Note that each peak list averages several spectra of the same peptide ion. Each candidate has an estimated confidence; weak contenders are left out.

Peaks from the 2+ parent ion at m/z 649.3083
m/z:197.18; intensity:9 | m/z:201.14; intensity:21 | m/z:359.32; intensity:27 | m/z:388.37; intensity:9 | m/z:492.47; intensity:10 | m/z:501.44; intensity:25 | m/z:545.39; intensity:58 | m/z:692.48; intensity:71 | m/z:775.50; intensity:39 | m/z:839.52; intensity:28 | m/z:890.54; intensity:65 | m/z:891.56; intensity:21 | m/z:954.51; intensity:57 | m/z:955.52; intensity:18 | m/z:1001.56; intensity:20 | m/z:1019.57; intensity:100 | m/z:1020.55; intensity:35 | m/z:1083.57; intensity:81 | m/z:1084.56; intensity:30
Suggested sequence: TLEDM[Oxidation]FDAAIR [99%]
Monoisotopic mass: 1296.6020 Da; Cleavages seen: 6 of 10
Interpreted peaks:
197.18	b_2-H2O+
359.32	y_3+
545.39	y_5+
692.48	y_6+
839.52	y_7+
954.51	y_8+
955.52	y_8+ isotope
1083.57	y_9+
1084.56	y_9+ isotope

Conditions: Sample organism: Zea mays. Ions fragmented via HCD. Low-resolution MS/MS; allow 0.5 m/z on fragment masses.